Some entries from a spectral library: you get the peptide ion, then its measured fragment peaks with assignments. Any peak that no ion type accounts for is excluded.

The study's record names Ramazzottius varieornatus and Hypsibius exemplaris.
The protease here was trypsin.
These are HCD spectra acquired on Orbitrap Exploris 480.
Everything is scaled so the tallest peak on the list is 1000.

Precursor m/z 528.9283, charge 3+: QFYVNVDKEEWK
BEGIN PEAKS
1047.513 ... 744 (y8)
1030.481 ... 208 (y8-NH3)
933.473 ... 405 (y7)
848.392 ... 321 (b7-H2O)
834.402 ... 1000 (y6)
719.377 ... 485 (y5)
655.325 ... 989 (y10(2+))
634.299 ... 505 (b5-H2O)
617.787 ... 234 (b10-H2O(2+))
591.276 ... 375 (y4)
573.794 ... 664 (y9(2+))
524.262 ... 962 (y8(2+))
523.258 ... 464 (precursor-NH3(3+))
522.929 ... 258 (precursor-H2O(3+))
520.259 ... 302 (b4-H2O)
515.745 ... 260 (y8-NH3(2+))
467.233 ... 256 (y7(2+))
444.224 ... 282 (y3-H2O)
422.176 ... 214 (b3-NH3)
421.183 ... 338 (b3-H2O)
417.704 ... 292 (y6(2+))
333.189 ... 870 (y2)
258.124 ... 377 (b2-H2O)
248.139 ... 373 (a2)
214.119 ... 346 (int. VN)
186.124 ... 467 (int. VN-CO)
159.092 ... 375 (imm W)
END PEAKS
Assignment confidence: 0.99